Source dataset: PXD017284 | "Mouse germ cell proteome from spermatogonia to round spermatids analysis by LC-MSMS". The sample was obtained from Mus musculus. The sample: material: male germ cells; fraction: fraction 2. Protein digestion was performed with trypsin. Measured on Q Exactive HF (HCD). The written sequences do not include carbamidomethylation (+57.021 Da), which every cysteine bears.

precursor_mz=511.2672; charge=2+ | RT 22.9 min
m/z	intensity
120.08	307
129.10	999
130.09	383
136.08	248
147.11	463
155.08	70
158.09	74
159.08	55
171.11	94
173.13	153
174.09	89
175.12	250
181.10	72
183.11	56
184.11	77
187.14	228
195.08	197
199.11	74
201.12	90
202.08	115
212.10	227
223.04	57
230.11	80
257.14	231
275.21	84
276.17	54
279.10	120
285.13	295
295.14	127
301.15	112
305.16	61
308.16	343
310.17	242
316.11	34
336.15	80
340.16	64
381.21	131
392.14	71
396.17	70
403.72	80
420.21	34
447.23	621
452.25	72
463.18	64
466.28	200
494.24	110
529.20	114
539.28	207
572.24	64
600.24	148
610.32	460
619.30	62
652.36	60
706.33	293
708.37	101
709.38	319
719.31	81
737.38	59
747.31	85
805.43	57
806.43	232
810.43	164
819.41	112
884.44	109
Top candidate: NPTVASAAYK (0.99)
Formula: C45H72N12O15
Mass error: -4.1 ppm
Bonds covered: 8 of 9
From protein: Focadhesin (Focad, A2AKG8)
Residues: 703-712
Measured neutral mass: 1020.520 Da
Matched peaks: 129.10 -> y1-H2O, 130.09 -> y1-NH3, 136.08 -> imm(Y), 147.11 -> y1, 184.11 -> a2, 195.08 -> b2-NH3, 212.10 -> b2, 230.11 -> int. ASA, 295.14 -> b3-H2O, 301.15 -> int. ASAA, 310.17 -> y2, 381.21 -> y3, 452.25 -> y4, 539.28 -> y5, 610.32 -> y6, 709.38 -> y7, 810.43 -> y8